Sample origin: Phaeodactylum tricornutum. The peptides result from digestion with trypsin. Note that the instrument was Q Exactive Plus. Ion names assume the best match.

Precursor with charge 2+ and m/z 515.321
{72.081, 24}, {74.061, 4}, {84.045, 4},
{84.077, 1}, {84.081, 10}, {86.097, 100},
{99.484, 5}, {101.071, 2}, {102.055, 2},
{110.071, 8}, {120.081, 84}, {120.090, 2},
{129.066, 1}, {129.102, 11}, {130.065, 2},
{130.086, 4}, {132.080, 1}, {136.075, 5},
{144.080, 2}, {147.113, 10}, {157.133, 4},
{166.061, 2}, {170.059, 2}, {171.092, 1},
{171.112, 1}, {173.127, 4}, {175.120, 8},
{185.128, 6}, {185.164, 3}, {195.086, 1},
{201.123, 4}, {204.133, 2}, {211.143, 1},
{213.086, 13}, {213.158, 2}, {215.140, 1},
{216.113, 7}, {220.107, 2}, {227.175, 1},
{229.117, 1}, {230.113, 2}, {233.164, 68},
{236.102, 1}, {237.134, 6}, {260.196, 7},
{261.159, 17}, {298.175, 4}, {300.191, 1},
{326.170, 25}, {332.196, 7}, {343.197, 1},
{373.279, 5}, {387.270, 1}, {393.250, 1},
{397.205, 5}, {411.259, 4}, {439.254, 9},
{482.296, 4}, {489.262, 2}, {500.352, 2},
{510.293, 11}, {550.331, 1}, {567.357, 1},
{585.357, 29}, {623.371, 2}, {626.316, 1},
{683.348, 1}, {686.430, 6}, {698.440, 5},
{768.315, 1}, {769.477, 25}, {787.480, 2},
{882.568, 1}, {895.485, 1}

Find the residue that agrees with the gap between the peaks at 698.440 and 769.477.
A difference of 71.037 is observed; it matches alanine (A), residue mass 71.037.

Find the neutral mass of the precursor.
(m/z − 1.00728) × 2 = 1028.627 Da.

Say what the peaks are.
{"84.081": "immonium K-NH3", "86.097": "immonium L/I", "120.081": "immonium F", "129.102": "y1-H2O", "130.086": "y1-NH3", "147.113": "y1", "157.133": "internal IA-CO", "185.128": "internal IA", "201.123": "internal DL-CO", "211.143": "internal LP", "213.086": "internal PD", "227.175": "internal LL", "229.117": "internal DL", "233.164": "a2", "260.196": "y2", "261.159": "b2", "326.170": "internal LPD", "332.196": "b3", "373.279": "y3", "397.205": "internal ALPD", "439.254": "internal LPDL", "585.357": "y5", "698.440": "y6", "769.477": "y7", "882.568": "y8"}

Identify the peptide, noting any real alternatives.
FIALPDLLK
Confidence in the match: 99%

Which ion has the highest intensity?
m/z 86.097 is assigned as immonium L/I, that is, the immonium ion of leucine or isoleucine.

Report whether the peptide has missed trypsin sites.
Count: 0.

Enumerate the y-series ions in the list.
y1, y2, y3, y5, y6, y7 and y8.

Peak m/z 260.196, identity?
The identity of the m/z 260.196 peak is y2: the last 2 residues (LK), charge 1+.